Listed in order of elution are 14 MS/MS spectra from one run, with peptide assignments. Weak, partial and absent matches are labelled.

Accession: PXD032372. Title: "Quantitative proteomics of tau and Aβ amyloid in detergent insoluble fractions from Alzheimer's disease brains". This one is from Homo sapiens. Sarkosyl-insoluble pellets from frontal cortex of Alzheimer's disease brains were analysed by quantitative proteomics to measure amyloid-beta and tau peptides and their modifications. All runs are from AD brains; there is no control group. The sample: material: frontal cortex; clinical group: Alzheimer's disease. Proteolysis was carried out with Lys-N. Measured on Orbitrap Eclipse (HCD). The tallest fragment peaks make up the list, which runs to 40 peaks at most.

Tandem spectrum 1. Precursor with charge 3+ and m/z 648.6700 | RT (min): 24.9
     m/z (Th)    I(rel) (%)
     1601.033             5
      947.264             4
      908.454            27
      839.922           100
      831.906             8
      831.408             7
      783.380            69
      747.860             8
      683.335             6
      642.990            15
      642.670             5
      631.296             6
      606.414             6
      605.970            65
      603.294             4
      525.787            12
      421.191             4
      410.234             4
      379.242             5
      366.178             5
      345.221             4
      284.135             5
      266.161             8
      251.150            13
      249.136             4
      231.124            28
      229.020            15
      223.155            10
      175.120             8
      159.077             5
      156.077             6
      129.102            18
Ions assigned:
175.120 → y1 +R
345.221 → y3 +VA
525.787 → y8(2+)
683.335 → y11(2+) +EAD
747.860 → y12(2+) +E
783.380 → y13(2+) +A
839.922 → y14(2+) +I
908.454 → y15(2+) +H
605.970 → y15(3+)
266.161 → b2 +KH
379.242 → b3 +I
831.408 → y14-NH3(2+)
249.136 → b2-NH3
642.670 → precursor-H2O(3+)
642.990 → precursor-NH3(3+)
223.155 → int(HI-CO)
251.150 → int(HI)
831.906 → y14-NH3(2+) M+1
ID: KHIAEEADRKYEEVAR (confident)
Chemical formula: C83H134N26O28
Matched intensity: 77%
Residues the ladder does not order: E6-D8, R9-E13, V14-A15

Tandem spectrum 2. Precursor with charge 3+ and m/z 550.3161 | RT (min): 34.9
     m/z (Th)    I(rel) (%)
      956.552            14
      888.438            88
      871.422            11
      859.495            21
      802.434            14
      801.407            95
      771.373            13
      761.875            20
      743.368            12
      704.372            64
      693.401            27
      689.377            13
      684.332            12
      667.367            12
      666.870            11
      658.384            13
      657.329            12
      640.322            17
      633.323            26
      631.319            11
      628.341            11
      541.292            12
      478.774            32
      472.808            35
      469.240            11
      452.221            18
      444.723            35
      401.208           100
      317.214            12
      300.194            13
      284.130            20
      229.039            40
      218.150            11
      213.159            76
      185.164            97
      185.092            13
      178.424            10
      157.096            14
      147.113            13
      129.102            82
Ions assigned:
147.113 → y1 +K
218.150 → y2 +A
317.214 → y3 +V
689.377 → y7
859.495 → y9 +GL
956.552 → y10 +P
478.774 → y10(2+)
704.372 → y14(2+)
693.401 → b6
666.870 → b13(2+)
129.102 → y1-H2O
300.194 → y3-NH3
631.319 → y13-H2O(2+)
667.367 → b13(2+) M+1
ID: KIKGEHPGLSIGDVAK (fairly confident)
Chemical formula: C73H125N21O22
Matched intensity: 29%
Residues the ladder does not order: K1-I2, K3-H6, G8-L9, S10-D13

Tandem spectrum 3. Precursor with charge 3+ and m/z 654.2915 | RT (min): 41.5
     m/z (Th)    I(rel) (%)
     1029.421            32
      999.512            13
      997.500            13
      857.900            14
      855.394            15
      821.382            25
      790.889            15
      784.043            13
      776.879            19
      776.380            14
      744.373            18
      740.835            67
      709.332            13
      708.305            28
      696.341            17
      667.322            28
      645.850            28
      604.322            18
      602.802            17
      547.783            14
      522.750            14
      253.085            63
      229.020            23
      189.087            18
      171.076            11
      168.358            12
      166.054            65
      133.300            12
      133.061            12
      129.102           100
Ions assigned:
166.054 → y1 +M[+15.9949]
253.085 → y2 +S
602.802 → b10(2+)
667.322 → b11(2+) +E
740.835 → b12(2+) +M[+15.9949]
189.087 → y2-CH4SO
ID: KLAEQAERYDEM[+15.9949]VESM[+15.9949] (fairly confident)
Chemical formula: C80H129N21O32S2
Matched intensity: 34%
Residues the ladder does not order: K1-D10, V13-E14

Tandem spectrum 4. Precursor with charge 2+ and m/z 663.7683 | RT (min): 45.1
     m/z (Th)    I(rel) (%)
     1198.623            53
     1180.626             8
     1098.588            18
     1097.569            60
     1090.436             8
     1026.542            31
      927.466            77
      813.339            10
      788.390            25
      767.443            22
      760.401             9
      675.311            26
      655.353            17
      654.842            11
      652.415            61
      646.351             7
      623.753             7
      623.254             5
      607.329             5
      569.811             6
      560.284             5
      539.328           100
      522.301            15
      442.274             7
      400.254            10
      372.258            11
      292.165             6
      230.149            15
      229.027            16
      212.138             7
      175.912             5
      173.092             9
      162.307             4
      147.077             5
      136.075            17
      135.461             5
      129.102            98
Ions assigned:
292.165 → b2 +KY
813.339 → b7
1090.436 → b9 +YN
173.092 → y2-CH4SO
136.075 → immonium Y
ID: KYFDSGDYNM[+15.9949]A (leaning)
Apparently also in the isolation window: KTAVC[+57.0215]DIPPRGL (2+, m/z 663.86): b2 230.149, b4 400.254, y4 442.274, y5 539.328, b5 560.284, y6 652.415, b6 675.311, y7 767.443, y8 927.466, y9 1026.542, y11 1198.623

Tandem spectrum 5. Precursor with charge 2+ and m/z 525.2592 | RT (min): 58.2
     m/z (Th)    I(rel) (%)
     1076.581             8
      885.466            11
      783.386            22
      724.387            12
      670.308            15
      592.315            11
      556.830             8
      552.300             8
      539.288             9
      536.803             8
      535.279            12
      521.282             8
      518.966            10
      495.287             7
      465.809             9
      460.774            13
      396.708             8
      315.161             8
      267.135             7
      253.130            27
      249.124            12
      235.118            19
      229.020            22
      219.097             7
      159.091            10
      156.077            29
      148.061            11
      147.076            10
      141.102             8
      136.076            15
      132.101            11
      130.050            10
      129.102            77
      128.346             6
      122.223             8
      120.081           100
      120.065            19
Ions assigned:
120.065 → y1 +T
267.135 → y2 +F
315.161 → b3 +KAD
670.308 → b6 +PEE
783.386 → b7 +L
249.124 → y2-H2O
120.081 → immonium F
ID: KADPEELFT (fairly confident)
Chemical formula: C47H72N10O17
Matched intensity: 31%
Residues the ladder does not order: K1-D3, P4-E6

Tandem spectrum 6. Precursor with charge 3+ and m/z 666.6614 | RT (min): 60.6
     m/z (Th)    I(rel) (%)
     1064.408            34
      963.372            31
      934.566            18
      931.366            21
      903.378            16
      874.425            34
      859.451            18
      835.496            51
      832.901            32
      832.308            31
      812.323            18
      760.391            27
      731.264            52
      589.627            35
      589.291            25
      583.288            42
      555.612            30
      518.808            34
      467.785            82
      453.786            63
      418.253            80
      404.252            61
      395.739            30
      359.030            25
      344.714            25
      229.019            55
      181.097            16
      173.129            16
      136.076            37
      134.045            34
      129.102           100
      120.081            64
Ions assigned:
134.045 → y1 +D
963.372 → y8
1064.408 → y9 +T
129.102 → b2(2+) +KK
344.714 → b6(2+)
835.496 → b7 +F
418.253 → b7(2+)
934.566 → b8 +V
467.785 → b8(2+)
832.901 → b14(2+)
874.425 → b15-H2O(2+)
120.081 → immonium F
ID: KKRGFAFVTFDDHDTVD (fairly confident)
Chemical formula: C90H132N24O28
Matched intensity: 47%
Residues the ladder does not order: R3-A6, F10-D14, T15-V16

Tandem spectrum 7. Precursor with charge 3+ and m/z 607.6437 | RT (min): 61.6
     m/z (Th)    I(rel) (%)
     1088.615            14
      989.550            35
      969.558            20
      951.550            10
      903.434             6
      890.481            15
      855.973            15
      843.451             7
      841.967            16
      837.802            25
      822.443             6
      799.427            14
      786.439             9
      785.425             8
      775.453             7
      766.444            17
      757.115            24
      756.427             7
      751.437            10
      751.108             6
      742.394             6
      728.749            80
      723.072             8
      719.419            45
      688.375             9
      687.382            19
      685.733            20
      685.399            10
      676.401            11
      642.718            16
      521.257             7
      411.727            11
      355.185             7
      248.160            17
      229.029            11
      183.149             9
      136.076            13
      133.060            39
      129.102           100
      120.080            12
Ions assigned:
685.399 → y6
756.427 → y7 +A
120.080 → immonium F
136.076 → immonium Y
ID: KPEPSFSEYASVQVPR (tentative)

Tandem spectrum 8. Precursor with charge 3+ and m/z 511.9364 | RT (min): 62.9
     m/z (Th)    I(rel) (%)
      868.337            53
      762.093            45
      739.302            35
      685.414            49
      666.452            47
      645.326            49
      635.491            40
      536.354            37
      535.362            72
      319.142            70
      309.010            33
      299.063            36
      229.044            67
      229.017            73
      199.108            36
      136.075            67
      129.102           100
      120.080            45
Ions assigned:
319.142 → y2 +HY
739.302 → y5 +EYQ
868.337 → y6 +E
666.452 → b6
535.362 → b5-H2O
536.354 → b5-NH3
136.075 → immonium Y
ID: KIIPTLEEYQHY (fairly confident)
Chemical formula: C72H108N16O21
Matched intensity: 40%
Residues the ladder does not order: K1-L6, E8-Q10, H11-Y12

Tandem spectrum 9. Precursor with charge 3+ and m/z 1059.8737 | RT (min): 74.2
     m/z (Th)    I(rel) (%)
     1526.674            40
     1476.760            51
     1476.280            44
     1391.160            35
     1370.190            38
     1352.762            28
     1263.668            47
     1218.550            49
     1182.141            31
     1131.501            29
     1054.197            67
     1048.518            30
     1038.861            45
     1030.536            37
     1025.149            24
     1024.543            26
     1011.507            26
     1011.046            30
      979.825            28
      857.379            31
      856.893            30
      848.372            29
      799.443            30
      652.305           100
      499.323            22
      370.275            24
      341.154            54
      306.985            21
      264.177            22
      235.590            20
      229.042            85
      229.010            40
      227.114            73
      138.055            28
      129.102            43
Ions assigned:
227.114 → y2 +HA
341.154 → y3 +N
652.305 → y6 +PDV
1131.501 → y10
1218.550 → y11 +S
1526.674 → y14 +GNH
856.893 → y15(2+) +W
499.323 → b5
799.443 → b8 +AND
1182.141 → b22(2+)
1263.668 → b23(2+) +Y
1476.280 → b27(2+)
848.372 → y15-NH3(2+)
1054.197 → precursor-NH3(3+)
ID: KLGVTANDVKNVIIWGNHSSTQYPDVNHA (fairly confident)
Chemical formula: C140H217N41O44
Matched intensity: 47%
Residues the ladder does not order: K1-T5, A6-D8, V9-I14, G16-H18, S20-Q22, P24-V26, H28-A29

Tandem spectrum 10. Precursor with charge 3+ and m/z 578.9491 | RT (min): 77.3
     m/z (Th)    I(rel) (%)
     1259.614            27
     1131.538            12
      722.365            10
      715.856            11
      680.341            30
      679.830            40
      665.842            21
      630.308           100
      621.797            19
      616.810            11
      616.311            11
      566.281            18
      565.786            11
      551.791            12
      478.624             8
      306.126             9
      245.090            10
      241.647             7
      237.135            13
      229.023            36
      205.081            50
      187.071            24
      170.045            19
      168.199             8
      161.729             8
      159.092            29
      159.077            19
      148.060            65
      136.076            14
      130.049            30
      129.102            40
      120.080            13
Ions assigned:
148.060 → y1 +E
205.081 → y2 +G
306.126 → y3 +T
565.786 → b9(2+)
1259.614 → b10 +E
630.308 → b10(2+)
679.830 → b11(2+) +V
130.049 → y1-H2O
187.071 → y2-H2O
621.797 → b10-NH3(2+)
159.077 → int(TG)
136.076 → immonium Y
ID: KGDYYRYLAEVATGE (fairly confident)
Chemical formula: C78H115N19O26
Matched intensity: 55%
Residues the ladder does not order: K1-A9

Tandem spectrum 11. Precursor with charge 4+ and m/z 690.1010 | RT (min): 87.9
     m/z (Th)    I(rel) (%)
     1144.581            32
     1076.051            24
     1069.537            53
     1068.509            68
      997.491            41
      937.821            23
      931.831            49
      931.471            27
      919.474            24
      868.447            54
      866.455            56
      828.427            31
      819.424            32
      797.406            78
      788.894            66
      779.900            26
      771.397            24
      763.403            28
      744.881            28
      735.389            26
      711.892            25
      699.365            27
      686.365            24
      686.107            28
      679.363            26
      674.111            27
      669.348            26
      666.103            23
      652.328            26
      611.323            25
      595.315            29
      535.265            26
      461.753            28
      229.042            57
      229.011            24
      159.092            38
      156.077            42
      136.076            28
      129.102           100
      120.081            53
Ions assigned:
156.077 → y1 +H
611.323 → y5
797.406 → y6 +W
868.447 → y7 +A
997.491 → y8 +E
1068.509 → y9 +A
828.427 → y15(2+)
595.315 → b10(2+)
652.328 → b11(2+) +N
788.894 → b14(2+) +TTA
744.881 → b13-NH3(2+)
779.900 → b14-H2O(2+)
159.092 → immonium W
ID: KVQRAVC[+57.0215]M[+15.9949]LSNTTAIAEAWARLDH (fairly confident)
Chemical formula: C117H193N37O36S2
Matched intensity: 37%
Residues the ladder does not order: K1-L9, T12-A14, A20-D23

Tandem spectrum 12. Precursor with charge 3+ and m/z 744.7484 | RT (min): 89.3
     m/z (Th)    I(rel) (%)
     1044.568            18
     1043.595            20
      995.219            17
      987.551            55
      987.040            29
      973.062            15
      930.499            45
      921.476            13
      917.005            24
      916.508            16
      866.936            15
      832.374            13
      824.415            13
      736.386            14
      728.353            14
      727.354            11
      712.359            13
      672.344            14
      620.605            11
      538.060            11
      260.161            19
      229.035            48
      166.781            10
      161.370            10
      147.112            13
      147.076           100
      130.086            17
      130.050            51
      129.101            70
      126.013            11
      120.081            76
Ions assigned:
147.076 → y1 +Q
260.161 → y2 +I
930.499 → b18(2+)
987.040 → b19(2+) +L
1043.595 → b20(2+) +I
130.050 → y1-NH3
120.081 → immonium F
ID: KAVANQTSATFLRVVGSELIQ (tentative)

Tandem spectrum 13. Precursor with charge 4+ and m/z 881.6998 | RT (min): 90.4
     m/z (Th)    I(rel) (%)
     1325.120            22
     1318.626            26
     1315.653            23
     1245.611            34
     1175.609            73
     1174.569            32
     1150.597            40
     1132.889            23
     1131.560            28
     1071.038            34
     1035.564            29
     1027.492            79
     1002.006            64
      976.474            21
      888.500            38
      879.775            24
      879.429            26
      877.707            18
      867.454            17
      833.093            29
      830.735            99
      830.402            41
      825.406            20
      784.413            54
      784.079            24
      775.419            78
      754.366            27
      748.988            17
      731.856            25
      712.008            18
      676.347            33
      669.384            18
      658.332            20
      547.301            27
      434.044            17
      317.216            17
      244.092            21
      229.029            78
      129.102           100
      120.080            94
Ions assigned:
317.216 → y3 +GLK
547.301 → y5 +TE
676.347 → y6 +E
775.419 → y7 +V
888.500 → y8 +I
1035.564 → y9 +F
1150.597 → y10 +D
1002.006 → y17(2+)
1175.609 → y20(2+) +PLH
784.079 → y20(3+)
833.093 → y21(3+) +F
669.384 → b6
784.413 → b7 +D
1027.492 → b9 +QD
1174.569 → b10 +F
754.366 → b19(3+)
830.402 → b21(3+) +LD
1318.626 → b22(2+) +F
879.429 → b22(3+)
129.102 → y1-H2O
658.332 → y6-H2O
244.092 → int(NE)
120.080 → immonium F
830.735 → b21(3+) M+1
ID: KLNELADQDFPLHPRENDQLDFIVETEGLK (fairly confident)
Chemical formula: C156H243N41O52
Matched intensity: 72%
Residues the ladder does not order: K1-A6, Q8-D9, P11-H13, P14-Q19, T26-E27, G28-K30

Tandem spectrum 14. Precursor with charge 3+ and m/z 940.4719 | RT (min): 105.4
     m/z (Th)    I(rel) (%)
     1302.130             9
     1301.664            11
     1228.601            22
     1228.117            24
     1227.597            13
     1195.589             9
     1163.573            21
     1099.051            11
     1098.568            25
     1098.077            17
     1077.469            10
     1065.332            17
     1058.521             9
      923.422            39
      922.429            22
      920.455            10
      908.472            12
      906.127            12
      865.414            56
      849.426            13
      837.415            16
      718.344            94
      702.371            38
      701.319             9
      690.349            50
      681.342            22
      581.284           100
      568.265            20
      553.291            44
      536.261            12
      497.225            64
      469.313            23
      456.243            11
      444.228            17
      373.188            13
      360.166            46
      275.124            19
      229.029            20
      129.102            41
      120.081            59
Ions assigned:
837.415 → y13(2+)
1098.077 → b19(2+)
1163.573 → b20(2+) +M
1227.597 → b21(2+) +Q
690.349 → y11-H2O(2+)
120.081 → immonium F
ID: KVPVGDQPPDIEFQIRDM[+15.9949]LMQFVT (tentative) or KVPVGDQPPDIEFQIRDMLM[+15.9949]QFVT (doubtful)
These differ only in where the modification sits.